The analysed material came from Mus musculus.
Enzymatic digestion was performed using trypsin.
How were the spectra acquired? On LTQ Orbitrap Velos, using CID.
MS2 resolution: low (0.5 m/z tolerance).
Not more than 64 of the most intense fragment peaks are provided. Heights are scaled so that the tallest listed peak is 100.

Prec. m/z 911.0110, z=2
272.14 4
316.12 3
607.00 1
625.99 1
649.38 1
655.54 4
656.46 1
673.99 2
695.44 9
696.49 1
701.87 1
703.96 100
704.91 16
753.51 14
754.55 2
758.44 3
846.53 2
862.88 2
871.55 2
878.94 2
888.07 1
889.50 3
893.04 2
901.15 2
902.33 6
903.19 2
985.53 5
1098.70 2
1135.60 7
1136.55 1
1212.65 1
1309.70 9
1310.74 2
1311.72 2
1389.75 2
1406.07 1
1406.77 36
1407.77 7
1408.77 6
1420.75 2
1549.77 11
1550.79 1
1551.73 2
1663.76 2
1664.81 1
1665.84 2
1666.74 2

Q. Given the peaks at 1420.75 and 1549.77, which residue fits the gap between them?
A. Difference 129.02, in line with glutamate (E) (residue mass 129.04).

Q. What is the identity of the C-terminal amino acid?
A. R (arginine).

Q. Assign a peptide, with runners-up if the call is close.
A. (+42.01)-SGEVPPNINIK(+229.16)EPR (confidence 0.99)

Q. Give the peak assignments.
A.
272.14 → y2
316.12 → b3
655.54 → y9++
703.96 → y10++
753.51 → y11++
758.44 → y4
846.53 → y13++
871.55 → y5
985.53 → y6
1098.70 → y7
1309.70 → y9
1310.74 → y9 isotope
1406.77 → y10
1407.77 → y10 isotope
1420.75 → b11
1549.77 → b12
1550.79 → b12 isotope

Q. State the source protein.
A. Sideroflexin-1 (Sfxn1, Q99JR1), residues 2 to 15.

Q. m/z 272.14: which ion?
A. m/z 272.14 is labelled y2, which refers to the last 2 residues (PR), charge 1+.

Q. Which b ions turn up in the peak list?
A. b3, b11 and b12.

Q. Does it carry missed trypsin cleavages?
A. 1; cleavage was missed after K11.